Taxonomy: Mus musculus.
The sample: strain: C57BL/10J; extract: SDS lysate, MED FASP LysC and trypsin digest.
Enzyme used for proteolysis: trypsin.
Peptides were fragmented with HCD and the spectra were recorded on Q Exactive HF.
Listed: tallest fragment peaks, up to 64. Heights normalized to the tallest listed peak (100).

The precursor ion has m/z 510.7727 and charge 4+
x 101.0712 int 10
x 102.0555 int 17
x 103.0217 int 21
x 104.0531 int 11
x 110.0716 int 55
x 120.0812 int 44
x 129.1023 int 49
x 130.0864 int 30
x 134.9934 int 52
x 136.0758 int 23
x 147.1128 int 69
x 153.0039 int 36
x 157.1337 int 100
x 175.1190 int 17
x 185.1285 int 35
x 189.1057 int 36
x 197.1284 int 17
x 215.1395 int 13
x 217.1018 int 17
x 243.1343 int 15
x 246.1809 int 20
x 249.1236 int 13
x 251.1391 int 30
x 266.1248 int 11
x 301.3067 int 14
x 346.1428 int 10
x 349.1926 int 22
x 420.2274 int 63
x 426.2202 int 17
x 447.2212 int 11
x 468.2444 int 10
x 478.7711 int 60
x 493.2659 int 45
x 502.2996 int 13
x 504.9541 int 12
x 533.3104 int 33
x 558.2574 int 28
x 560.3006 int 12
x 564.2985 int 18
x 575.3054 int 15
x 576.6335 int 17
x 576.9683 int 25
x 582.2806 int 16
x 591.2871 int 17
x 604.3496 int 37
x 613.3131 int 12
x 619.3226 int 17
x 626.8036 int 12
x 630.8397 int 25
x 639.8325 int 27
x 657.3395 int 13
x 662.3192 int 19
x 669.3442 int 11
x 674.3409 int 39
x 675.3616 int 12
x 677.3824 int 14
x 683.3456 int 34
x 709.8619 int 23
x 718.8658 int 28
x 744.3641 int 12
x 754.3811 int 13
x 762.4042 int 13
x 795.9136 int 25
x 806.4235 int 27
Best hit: ALAGHGGSRQLTESAAIACVK (confident)
Modified residues: none
Elemental formula: C85H146N28O28S
Error: +1.7 ppm
Organism: Mus musculus
Precursor neutral mass: 2039.062 Da
Marked peaks:
- a(2), 157.13
- y(1), 147.11
- y(4), 420.23
- Imm-H, 110.07
- y(1)-18, 129.10
- b(14)-18(2+), 674.34
- y(6), 604.35
- b(2), 185.13
- b(14)(2+), 683.35
- y(5), 533.31
- y(1)-17, 130.09
- b(15)(2+), 718.87
- b(13)(2+), 639.83
- y(16)(2+), 795.91
- y(17)(3+) 13C, 576.97
- b(15)-18(2+), 709.86
- y(3), 349.19
- y(2), 246.18
- y(19)(3+), 619.32
- int. LT-18, 197.13
- Imm-E, 102.06
- y(17)(3+), 576.63
- b(12)(2+), 575.31
- b(16)(2+), 754.38
- int. LT, 215.14
- int. AGH, 266.12
- b(10)(2+), 468.24
- Imm-Q, 101.07